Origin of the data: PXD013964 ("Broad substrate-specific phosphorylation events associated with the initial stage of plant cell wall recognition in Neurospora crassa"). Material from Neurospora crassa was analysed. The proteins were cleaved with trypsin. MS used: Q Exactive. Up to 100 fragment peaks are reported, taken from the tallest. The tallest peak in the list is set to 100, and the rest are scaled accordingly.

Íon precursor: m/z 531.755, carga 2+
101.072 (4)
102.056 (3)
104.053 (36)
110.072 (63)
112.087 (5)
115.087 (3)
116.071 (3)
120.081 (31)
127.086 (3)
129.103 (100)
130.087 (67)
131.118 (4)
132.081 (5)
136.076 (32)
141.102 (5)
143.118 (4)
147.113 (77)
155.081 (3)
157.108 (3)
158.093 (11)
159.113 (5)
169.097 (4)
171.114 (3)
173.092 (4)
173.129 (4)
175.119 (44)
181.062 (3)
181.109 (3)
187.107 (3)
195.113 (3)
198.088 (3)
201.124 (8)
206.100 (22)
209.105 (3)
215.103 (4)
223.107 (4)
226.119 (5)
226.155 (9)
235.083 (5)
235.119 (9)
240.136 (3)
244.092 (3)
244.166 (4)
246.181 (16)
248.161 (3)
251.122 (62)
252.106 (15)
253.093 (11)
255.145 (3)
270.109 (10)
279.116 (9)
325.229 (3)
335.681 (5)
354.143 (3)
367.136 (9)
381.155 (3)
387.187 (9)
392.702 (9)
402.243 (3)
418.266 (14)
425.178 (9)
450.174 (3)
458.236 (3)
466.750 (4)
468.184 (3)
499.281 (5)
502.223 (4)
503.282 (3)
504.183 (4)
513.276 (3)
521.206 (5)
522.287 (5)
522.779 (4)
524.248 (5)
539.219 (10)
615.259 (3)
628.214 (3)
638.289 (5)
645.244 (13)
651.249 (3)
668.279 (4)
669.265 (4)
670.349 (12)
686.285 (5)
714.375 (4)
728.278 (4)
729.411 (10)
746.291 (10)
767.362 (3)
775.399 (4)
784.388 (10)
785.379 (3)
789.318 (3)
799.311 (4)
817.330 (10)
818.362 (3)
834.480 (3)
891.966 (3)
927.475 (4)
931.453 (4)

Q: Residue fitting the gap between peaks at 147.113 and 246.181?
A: The gap comes to 99.068. The residue that fits is valine (V), residue mass 99.068.

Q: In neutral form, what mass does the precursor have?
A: A neutral mass of 1061.495 Da follows from (m/z − 1.00728) × 2.

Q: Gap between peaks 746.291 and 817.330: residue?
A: Between the peaks lies a gap of 71.039, matching alanine (A), for which the residue mass is 71.037.

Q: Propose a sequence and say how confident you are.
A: MFNHDTAVK, probability 0.99

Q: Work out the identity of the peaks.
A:
  104.053 immonium M
  110.072 immonium H
  120.081 immonium F
  129.103 y1-H2O
  130.087 y1-NH3
  143.118 int AV-CO
  147.113 y1
  155.081 int TA-H2O
  171.114 int AV
  173.092 int TA
  201.124 y4-NH3++
  246.181 y2
  251.122 a2
  253.093 int HD
  279.116 b2
  335.681 y6++
  354.143 int HDT
  367.136 int NHD
  387.187 int DTAV
  392.702 y7++
  418.266 y4
  425.178 int HDTA
  468.184 int NHDT
  628.214 b5-NH3
  645.244 b5
  670.349 y6
  728.278 b6-H2O
  746.291 b6
  767.362 y7-NH3
  784.388 y7
  799.311 b7-H2O
  817.330 b7
  931.453 y8

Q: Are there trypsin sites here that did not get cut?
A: No, none.